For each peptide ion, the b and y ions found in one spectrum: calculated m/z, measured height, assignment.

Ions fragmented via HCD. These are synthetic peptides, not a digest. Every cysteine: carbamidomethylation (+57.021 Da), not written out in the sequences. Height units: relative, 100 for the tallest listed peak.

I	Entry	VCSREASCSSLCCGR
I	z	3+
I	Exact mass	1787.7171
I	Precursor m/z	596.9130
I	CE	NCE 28
peak 1237.530 I=4 = b11, peak 1124.446 I=11 = b10, peak 1086.412 I=3 = y9, peak 1037.414 I=6 = b9, peak 999.380 I=6 = y8,
peak 950.382 I=11 = b8, peak 845.332 I=71 = y14 2+, peak 839.350 I=48 = y7, peak 790.351 I=23 = b7, peak 765.316 I=81 = y13 2+,
peak 752.318 I=49 = y6, peak 721.800 I=3 = y12 2+, peak 703.319 I=12 = b6, peak 665.286 I=47 = y5, peak 632.282 I=3 = b5,
peak 562.727 I=5 = b10 2+, peak 552.202 I=100 = y4, peak 543.710 I=3 = y9 2+, peak 503.239 I=3 = b4, peak 500.194 I=5 = y8 2+,
peak 475.695 I=7 = b8 2+, peak 420.179 I=4 = y7 2+, peak 395.679 I=5 = b7 2+, peak 392.171 I=19 = y3, peak 376.663 I=6 = y6 2+,
peak 352.163 I=8 = b6 2+, peak 333.147 I=9 = y5 2+, peak 276.604 I=7 = y4 2+, peak 260.106 I=12 = b2, peak 232.140 I=4 = y2,
peak 175.119 I=3 = y1
END

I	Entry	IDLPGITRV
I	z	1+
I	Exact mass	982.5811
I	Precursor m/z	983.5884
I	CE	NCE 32
peak 866.509 I=2 = b8, peak 755.477 I=100 = y7, peak 642.393 I=6 = y6, peak 496.277 I=3 = b5
END

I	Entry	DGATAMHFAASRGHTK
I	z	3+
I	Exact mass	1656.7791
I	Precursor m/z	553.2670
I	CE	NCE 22
peak 771.883 I=2 = y15 2+, peak 756.344 I=6 = b15 2+, peak 743.373 I=12 = y14 2+, peak 707.854 I=100 = y13 2+, peak 705.820 I=5 = b14 2+,
peak 657.330 I=61 = y12 2+, peak 621.812 I=40 = y11 2+, peak 556.291 I=21 = y10 2+, peak 487.762 I=5 = y9 2+, peak 416.178 I=2 = b5,
peak 414.228 I=2 = y8 2+, peak 345.140 I=15 = b4, peak 248.160 I=5 = y2, peak 244.093 I=28 = b3, peak 173.056 I=22 = b2,
peak 147.113 I=2 = y1
END

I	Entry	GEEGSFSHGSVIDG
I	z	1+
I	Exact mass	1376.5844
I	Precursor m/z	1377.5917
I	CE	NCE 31
peak 1302.560 I=79 = b13, peak 1191.528 I=19 = y12, peak 1187.533 I=68 = b12, peak 1074.449 I=100 = b11, peak 1062.485 I=15 = y11,
peak 975.380 I=92 = b10, peak 888.348 I=75 = b9, peak 831.327 I=79 = b8, peak 771.363 I=42 = y8, peak 684.331 I=80 = y7
END

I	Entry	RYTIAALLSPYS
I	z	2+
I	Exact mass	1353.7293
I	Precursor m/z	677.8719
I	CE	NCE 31
peak 989.578 I=100 = b9, peak 902.546 I=42 = b8, peak 789.462 I=35 = b7, peak 676.378 I=26 = b6, peak 625.351 I=2 = b11 2+,
peak 605.341 I=5 = b5, peak 543.819 I=1 = b10 2+, peak 534.303 I=2 = b4, peak 495.293 I=5 = b9 2+, peak 453.198 I=24 = y4,
peak 451.777 I=4 = b8 2+, peak 395.235 I=12 = b7 2+, peak 366.166 I=85 = y3, peak 338.692 I=4 = b6 2+, peak 269.113 I=16 = y2,
peak 106.050 I=2 = y1
END

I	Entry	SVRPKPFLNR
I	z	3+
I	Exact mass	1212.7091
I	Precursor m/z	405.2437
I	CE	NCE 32
peak 871.515 I=3 = y7, peak 812.478 I=1 = b7, peak 774.462 I=2 = y6, peak 646.367 I=59 = y5, peak 568.357 I=73 = b5,
peak 563.846 I=6 = y9 2+, peak 549.314 I=100 = y4, peak 514.312 I=11 = y8 2+, peak 440.262 I=4 = b4, peak 406.742 I=3 = b7 2+,
peak 402.246 I=69 = y3, peak 343.209 I=42 = b3, peak 333.208 I=15 = b6 2+, peak 323.687 I=29 = y5 2+, peak 289.162 I=17 = y2,
peak 187.108 I=7 = b2, peak 175.119 I=27 = y1, peak 172.108 I=2 = b3 2+
END

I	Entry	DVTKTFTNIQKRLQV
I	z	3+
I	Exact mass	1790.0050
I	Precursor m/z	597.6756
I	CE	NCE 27
peak 1099.658 I=2 = y9, peak 1020.536 I=3 = b9, peak 998.611 I=2 = y8, peak 907.452 I=12 = b8, peak 884.568 I=4 = y7,
peak 837.470 I=3 = b14 2+, peak 793.409 I=3 = b7, peak 788.962 I=100 = y13 2+, peak 773.441 I=4 = b13 2+, peak 771.484 I=30 = y6,
peak 738.438 I=46 = y12 2+, peak 716.899 I=2 = b12 2+, peak 692.361 I=2 = b6, peak 674.391 I=96 = y11 2+, peak 643.425 I=24 = y5,
peak 623.867 I=24 = y10 2+, peak 550.333 I=8 = y9 2+, peak 545.293 I=3 = b5, peak 515.330 I=11 = y4, peak 510.772 I=2 = b9 2+,
peak 499.809 I=4 = y8 2+, peak 454.230 I=3 = b8 2+, peak 444.245 I=3 = b4, peak 442.787 I=9 = y7 2+, peak 386.245 I=6 = y6 2+,
peak 359.229 I=2 = y3, peak 322.216 I=3 = y5 2+, peak 316.150 I=9 = b3, peak 246.145 I=2 = y2, peak 215.103 I=35 = b2,
peak 118.086 I=3 = y1
END

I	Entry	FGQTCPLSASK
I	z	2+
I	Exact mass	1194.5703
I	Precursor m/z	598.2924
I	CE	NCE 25
peak 1048.509 I=25 = y10, peak 991.488 I=10 = y9, peak 962.440 I=4 = b9, peak 891.403 I=3 = b8, peak 863.429 I=100 = y8,
peak 804.371 I=5 = b7, peak 762.381 I=58 = y7, peak 602.351 I=90 = y6, peak 594.234 I=17 = b5, peak 524.758 I=12 = y10 2+,
peak 505.298 I=2 = y5, peak 496.247 I=36 = y9 2+, peak 434.203 I=18 = b4, peak 432.218 I=3 = y8 2+, peak 392.214 I=25 = y4,
peak 381.694 I=3 = y7 2+, peak 333.156 I=38 = b3, peak 305.182 I=11 = y3, peak 234.145 I=14 = y2, peak 205.097 I=15 = b2,
peak 147.113 I=7 = y1
END

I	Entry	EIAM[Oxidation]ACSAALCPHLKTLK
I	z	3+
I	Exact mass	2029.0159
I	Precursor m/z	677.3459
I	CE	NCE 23
peak 996.566 I=2 = y8, peak 894.452 I=75 = y16 2+, peak 885.920 I=4 = b16 2+, peak 858.933 I=34 = y15 2+, peak 836.535 I=8 = y7,
peak 785.416 I=100 = y14 2+, peak 749.897 I=61 = y13 2+, peak 669.882 I=31 = y12 2+, peak 626.366 I=10 = y11 2+, peak 590.847 I=8 = y10 2+,
peak 555.329 I=4 = y9 2+, peak 532.244 I=1 = b5, peak 498.787 I=6 = y8 2+, peak 489.340 I=1 = y4, peak 461.206 I=6 = b4,
peak 418.771 I=5 = y7 2+, peak 361.245 I=2 = y3, peak 314.171 I=4 = b3, peak 243.134 I=13 = b2, peak 147.113 I=4 = y1
END

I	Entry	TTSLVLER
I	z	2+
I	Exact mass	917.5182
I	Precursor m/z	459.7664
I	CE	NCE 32
peak 817.478 I=8 = y7, peak 716.430 I=100 = y6, peak 629.398 I=27 = y5, peak 516.314 I=48 = y4, peak 417.246 I=30 = y3,
peak 304.162 I=6 = y2, peak 203.103 I=18 = b2, peak 175.119 I=29 = y1
END

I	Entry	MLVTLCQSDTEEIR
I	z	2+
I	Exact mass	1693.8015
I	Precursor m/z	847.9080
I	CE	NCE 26
peak 1450.684 I=13 = y12, peak 1351.616 I=57 = y11, peak 1250.568 I=38 = y10, peak 1137.484 I=100 = y9, peak 977.453 I=37 = y8,
peak 933.453 I=1 = b8, peak 849.395 I=38 = y7, peak 846.421 I=2 = b7, peak 782.388 I=3 = y13 2+, peak 762.363 I=15 = y6,
peak 725.846 I=23 = y12 2+, peak 718.363 I=4 = b6, peak 676.312 I=11 = y11 2+, peak 647.336 I=9 = y5, peak 625.788 I=8 = y10 2+,
peak 569.246 I=15 = y9 2+, peak 558.332 I=9 = b5, peak 546.288 I=5 = y4, peak 489.230 I=1 = y8 2+, peak 445.248 I=21 = b4,
peak 417.246 I=10 = y3, peak 344.200 I=23 = b3, peak 288.203 I=10 = y2, peak 245.132 I=69 = b2, peak 175.119 I=10 = y1
END

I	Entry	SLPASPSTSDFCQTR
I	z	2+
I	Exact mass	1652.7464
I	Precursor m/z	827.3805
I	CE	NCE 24
peak 1453.638 I=3 = y13, peak 1356.585 I=2 = y12, peak 1285.548 I=6 = y11, peak 1198.516 I=24 = y10, peak 1101.463 I=1 = y9,
peak 913.383 I=2 = y7, peak 727.322 I=100 = y13 2+, peak 711.324 I=2 = y5, peak 643.278 I=7 = y11 2+, peak 599.761 I=7 = y10 2+,
peak 456.245 I=5 = b5, peak 369.213 I=2 = b4, peak 298.176 I=1 = b3, peak 201.123 I=1 = b2
END